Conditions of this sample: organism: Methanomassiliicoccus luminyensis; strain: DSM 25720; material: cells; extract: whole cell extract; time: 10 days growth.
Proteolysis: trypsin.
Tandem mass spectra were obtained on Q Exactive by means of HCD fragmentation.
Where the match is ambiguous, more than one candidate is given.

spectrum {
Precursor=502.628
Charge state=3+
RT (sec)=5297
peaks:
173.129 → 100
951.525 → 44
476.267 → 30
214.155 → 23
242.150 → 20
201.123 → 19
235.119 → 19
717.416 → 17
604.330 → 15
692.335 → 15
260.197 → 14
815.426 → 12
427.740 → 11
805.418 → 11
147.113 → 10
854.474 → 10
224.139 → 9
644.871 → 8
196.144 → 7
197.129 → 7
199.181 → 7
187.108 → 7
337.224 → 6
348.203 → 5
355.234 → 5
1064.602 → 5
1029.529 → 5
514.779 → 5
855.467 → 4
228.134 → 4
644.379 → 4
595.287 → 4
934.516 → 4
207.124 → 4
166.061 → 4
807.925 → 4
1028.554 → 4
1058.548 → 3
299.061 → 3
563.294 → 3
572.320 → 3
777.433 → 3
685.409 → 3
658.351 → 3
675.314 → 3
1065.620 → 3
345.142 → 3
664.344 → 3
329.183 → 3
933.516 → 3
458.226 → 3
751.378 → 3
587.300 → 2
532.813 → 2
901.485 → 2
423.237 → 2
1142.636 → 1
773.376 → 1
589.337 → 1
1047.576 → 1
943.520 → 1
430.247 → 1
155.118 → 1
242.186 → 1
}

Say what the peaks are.
147.113: y1
173.129: a2
201.123: b2
207.124: internal-PH-CO
214.155: internal-QI-CO
228.134: internal-VQ
235.119: internal-PH
242.150: internal-QI
242.186: y2-H2O
260.197: y2
329.183: b3
345.142: internal-TNE
348.203: internal-IPH
355.234: internal-QII
427.740: y7(2+)
458.226: internal-ITNE
476.267: y8(2+)
532.813: y9(2+)
563.294: internal-PHITN
587.300: y5-NH3
604.330: y5
644.379: y11-H2O(2+)
644.871: y11-NH3(2+)
692.335: internal-PHITNE
717.416: y6
854.474: y7
933.516: y8-H2O
951.525: y8
1047.576: y9-NH3
1064.602: y9

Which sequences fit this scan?
TVQIIPHITNEIK (99%)

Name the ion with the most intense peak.
m/z 173.129 represents a2, namely the first 2 residues (TV), charge 1+, minus CO.

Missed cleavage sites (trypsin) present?
It has none.

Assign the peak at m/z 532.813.
m/z 532.813, ion y9(2+), the last 9 residues (IPHITNEIK), charge 2+.